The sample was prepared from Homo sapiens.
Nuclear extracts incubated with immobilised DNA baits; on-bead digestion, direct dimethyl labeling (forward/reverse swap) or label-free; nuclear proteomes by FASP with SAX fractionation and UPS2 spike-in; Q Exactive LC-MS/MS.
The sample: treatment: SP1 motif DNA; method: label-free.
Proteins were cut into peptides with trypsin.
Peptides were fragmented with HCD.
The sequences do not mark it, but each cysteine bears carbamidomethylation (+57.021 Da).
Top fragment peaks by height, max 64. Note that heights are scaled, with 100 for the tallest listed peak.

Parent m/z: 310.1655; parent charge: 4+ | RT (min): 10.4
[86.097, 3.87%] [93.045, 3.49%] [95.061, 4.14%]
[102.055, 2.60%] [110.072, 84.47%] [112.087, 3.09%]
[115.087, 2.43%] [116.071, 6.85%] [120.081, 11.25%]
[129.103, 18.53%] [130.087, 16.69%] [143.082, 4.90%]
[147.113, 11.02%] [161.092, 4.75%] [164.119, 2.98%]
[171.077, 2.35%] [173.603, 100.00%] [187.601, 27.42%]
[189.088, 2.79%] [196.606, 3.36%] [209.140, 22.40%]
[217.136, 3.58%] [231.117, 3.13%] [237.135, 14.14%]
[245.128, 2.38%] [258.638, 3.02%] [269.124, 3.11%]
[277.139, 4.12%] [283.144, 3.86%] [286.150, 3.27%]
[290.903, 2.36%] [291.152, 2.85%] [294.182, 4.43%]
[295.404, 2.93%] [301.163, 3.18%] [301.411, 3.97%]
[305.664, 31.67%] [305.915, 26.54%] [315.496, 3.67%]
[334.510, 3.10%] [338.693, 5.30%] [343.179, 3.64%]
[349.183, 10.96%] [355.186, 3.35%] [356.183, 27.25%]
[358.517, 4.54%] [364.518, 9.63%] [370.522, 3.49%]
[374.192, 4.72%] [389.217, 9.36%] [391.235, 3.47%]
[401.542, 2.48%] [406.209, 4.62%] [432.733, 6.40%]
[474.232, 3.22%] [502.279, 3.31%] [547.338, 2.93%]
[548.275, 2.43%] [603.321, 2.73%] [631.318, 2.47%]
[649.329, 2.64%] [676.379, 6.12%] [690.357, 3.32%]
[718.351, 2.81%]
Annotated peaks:
* 147.113 = y(1)
* 294.182 = y(2)
* 391.235 = y(3)
* 547.338 = y(4)
* 676.379 = y(5)
* 338.693 = y(5)++
* 389.217 = y(6)++
* 432.733 = y(7)++
* 334.510 = y(8)+++
* 237.135 = b(2)
* 374.192 = b(3)
* 187.601 = b(3)++
* 231.117 = b(4)++
* 283.144 = b(7)+++
* 315.496 = b(8)+++
* 364.518 = b(9)+++
* 129.103 = y(1)-H2O
* 130.087 = y(1)-NH3
* 356.183 = b(3)-H2O
* 209.140 = a(2)
* 305.664 = parent-H2O++++
* 161.092 = int. ST-CO
* 171.077 = int. ST-H2O
* 189.088 = int. ST
* 217.136 = int. PF-CO
* 245.128 = int. PF
* 286.150 = int. ER
* 474.232 = int. STER
* 102.055 = imm E
* 110.072 = imm H
* 112.087 = imm R-NH3
* 120.081 = imm F
* 305.915 = parent-H2O++++ iso1
Best candidate: HVHSTERPFK
Probability: 0.99
PTMs: none | Formula: C55H84N18O15 | Calculated mass: 1236.6364 Da | Protein: Vascular endothelial zinc finger 1 (VEZF1, Q14119) | Position in protein: 253-262 | Neutral mass: 1236.633 Da | Order taken from the database: H1-V2